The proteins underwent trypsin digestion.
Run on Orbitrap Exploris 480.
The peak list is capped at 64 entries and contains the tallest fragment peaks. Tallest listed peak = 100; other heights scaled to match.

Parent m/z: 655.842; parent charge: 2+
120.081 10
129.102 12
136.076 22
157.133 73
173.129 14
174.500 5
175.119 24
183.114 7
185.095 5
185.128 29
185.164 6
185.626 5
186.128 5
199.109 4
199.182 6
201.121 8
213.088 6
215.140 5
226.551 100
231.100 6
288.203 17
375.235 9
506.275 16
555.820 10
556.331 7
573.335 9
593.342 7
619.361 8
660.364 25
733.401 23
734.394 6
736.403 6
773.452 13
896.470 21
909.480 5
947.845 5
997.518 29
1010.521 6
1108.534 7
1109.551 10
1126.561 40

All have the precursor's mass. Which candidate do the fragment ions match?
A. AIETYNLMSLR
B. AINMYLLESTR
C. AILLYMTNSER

The answer is A.

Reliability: 99%
Matched peaks:
mz,ion
175.119,y1
288.203,y2
375.235,y3
506.275,y4
619.361,y5
733.401,y6
896.470,y7
997.518,y8
1126.561,y9
185.128,b2
1108.534,y9-H2O
157.133,a2
173.129,int SL-CO
183.114,int SL-H2O
201.121,int SL
213.088,int ET-H2O
231.100,int ET
136.076,immonium Y
Likely co-fragmented peptide: IQHLTPTLGTEISGIDLR (3+, m/z 655.37): y5 573.335, b5 593.342, y6 660.364, y7 773.452